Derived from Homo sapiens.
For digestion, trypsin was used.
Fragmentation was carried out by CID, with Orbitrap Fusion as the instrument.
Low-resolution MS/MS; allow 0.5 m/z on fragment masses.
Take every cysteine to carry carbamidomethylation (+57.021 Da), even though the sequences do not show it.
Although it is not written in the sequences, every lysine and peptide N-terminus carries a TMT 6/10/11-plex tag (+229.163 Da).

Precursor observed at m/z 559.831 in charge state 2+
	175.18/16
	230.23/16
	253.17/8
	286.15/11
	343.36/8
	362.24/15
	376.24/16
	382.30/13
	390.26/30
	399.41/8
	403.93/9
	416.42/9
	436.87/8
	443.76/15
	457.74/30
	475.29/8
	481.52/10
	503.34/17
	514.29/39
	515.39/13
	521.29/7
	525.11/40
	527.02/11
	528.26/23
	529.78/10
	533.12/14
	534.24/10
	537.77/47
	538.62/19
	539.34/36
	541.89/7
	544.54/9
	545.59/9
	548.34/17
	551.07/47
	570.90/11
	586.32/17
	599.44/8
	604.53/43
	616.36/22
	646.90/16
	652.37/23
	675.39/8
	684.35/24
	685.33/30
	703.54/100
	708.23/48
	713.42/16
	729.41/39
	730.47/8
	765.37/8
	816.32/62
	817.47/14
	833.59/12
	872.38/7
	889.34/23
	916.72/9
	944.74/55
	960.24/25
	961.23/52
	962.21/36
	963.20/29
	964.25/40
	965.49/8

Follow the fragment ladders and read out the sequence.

Precursor: m/z 559.831; charge: 2+; neutral mass: 1117.647 Da.

Stepping through the y ions from the C-terminus, beginning from water plus a proton (19.018):
y1 175.18: +156.16 = R
y3 416.42: +241.24 = possibly L/I + Q (order not shown)
y5 616.36: +199.94 = possibly A + E, or L/I + S, or T + V (order not shown)
y6 729.41: +113.05 = L/I
Whole peptide (MH+) minus the last y ion: 389.24 = C(+57.02) with the terminal +229.16

b ions: N-terminus first, starting mass one proton (1.007):
b1 390.26: +389.25 = C(+57.02) with the terminal +229.16
b2 503.34: +113.08 = L/I
b3 604.53: +101.19 = T
b4 703.54: +99.01 = V
b5 816.32: +112.78 = L/I
b6 944.74: +128.42 = Q
What remains between the final b ion and the whole peptide (MH+, less water)? 155.90 = R

CLTVLQR is the matched peptide, and its calculated mass is 1117.648 Da. Note that the steps do not separate L from I.

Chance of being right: 99%
What each peak is:
- y1, 175.18
- y2-NH3, 286.15
- a1, 362.24
- b1, 390.26
- y3-NH3, 399.41
- y3, 416.42
- a2, 475.29
- b2, 503.34
- p-H2O^2, 551.07
- b3-H2O, 586.32
- y5-NH3, 599.44
- b3, 604.53
- y5, 616.36
- b4, 703.54
- y6, 729.41
- y6 M+1, 730.47
- b5, 816.32
- b5 M+1, 817.47
- b6, 944.74